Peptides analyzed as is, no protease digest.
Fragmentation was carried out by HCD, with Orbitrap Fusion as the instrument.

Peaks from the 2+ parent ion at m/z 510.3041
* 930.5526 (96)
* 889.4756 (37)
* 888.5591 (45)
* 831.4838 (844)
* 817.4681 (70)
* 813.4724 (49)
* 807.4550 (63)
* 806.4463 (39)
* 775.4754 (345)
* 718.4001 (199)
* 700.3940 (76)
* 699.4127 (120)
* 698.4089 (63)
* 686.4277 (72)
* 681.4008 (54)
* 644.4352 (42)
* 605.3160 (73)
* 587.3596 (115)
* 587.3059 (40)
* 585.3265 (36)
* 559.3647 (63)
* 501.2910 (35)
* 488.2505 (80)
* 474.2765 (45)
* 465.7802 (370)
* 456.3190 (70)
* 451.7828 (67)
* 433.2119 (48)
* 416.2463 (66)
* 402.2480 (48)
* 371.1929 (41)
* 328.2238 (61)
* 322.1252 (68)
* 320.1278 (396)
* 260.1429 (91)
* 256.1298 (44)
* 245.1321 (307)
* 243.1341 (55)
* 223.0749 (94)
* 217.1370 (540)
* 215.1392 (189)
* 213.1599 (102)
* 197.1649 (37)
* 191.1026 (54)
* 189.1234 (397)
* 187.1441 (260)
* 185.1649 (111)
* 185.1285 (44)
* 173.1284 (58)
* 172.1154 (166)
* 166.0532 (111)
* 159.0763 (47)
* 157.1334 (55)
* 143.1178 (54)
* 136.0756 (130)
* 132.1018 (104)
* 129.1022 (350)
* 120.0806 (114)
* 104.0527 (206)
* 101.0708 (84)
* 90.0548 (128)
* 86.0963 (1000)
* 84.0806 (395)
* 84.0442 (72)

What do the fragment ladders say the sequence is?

Since the precursor at m/z 510.3041 has charge 2+, its neutral mass is 1018.594 Da.

The y series is read from the C-terminus and starts from water plus a proton (19.018):
y1 90.0548: +71.0370 = A
y2 189.1234: +99.0686 = V
y? 644.4352: +455.3118 = a gap that this step does not resolve
y? 775.4754: +131.0402 = M
y? 888.5591: +113.0837 = L/I
Step from the last y ion to MH+: 131.04 = M

b series, N-terminal residue first, counted from a proton (1.007):
b2 245.1321: +244.1248 = a gap that fits F + P, or L/I + M (order open)
b? 605.3160: +360.1839 = a gap that this step does not resolve
b? 718.4001: +113.0841 = L/I
b? 831.4838: +113.0837 = L/I
b? 930.5526: +99.0688 = V
Interval from the last b ion to the full peptide (MH+ less H2O): 71.04 = A

The complement of y 644.4352 lies 229.14 from b 605.3160: a gap that fits K + T (order open)

Result: MLM<gap 229.14>LLVA, incomplete where a mass is shown. Any L could be I.

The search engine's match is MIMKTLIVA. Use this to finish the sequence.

229.14 = KT (calculated 229.143)
Peptide mass: 1018.592 Da (calculated).

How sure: confident
Peak labels: 84.0806: immonium K-NH3; 86.0963: immonium L/I; 90.0548: y1+; 104.0527: immonium M; 185.1649: int. IV-CO; 189.1234: y2+; 213.1599: int. IV; 217.1370: a2+; 245.1321: b2+; 260.1429: int. MK; 416.2463: b7++; 456.3190: int. KTLI; 465.7802: b8++; 474.2765: int. IMKT; 587.3059: b5-H2O+; 605.3160: b5+; 644.4352: y6+; 700.3940: b6-H2O+; 718.4001: b6+; 775.4754: y7+; 813.4724: b7-H2O+; 831.4838: b7+; 888.5591: y8+; 930.5526: b8+
Likely co-fragmented peptide: TILEQIPGM[Oxidation]/2 at m/z 509.27, with 166.0532: y1+; 215.1392: b2+; 223.0749: y2+; 320.1278: y3+; 328.2238: b3+; 433.2119: y4+; 585.3265: b5+; 698.4089: b6+